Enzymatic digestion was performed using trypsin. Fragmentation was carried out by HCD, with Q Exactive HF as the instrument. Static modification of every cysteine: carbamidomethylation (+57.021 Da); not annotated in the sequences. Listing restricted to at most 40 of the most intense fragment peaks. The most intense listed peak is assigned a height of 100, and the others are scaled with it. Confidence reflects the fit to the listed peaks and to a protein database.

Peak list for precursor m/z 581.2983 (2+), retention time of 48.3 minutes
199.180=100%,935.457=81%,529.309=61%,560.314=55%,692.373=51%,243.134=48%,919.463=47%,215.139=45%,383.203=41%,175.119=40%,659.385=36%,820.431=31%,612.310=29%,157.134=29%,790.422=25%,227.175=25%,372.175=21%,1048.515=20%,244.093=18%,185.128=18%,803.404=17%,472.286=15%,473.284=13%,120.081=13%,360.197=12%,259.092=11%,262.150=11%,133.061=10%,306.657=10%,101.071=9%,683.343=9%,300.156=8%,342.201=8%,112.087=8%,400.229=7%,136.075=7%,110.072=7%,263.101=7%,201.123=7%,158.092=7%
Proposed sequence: IEEMVSIANR
Reliability: 0.99
PTMs: none
Chemical formula: C48H84N14O17S
Calculated monoisotopic mass: 1160.5860 Da
Precursor error: -3.4 ppm
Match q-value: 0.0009
Residues the ladder does not order: A8-N9
What each peak is:
imm. R-NH3: 112.087
y1-NH3: 158.092
y1: 175.119
a2: 215.139
b2: 243.134
y3: 360.197
b3: 372.175
y4: 473.284
y5: 560.314
y6: 659.385
y7: 790.422
y8: 919.463
y9: 1048.515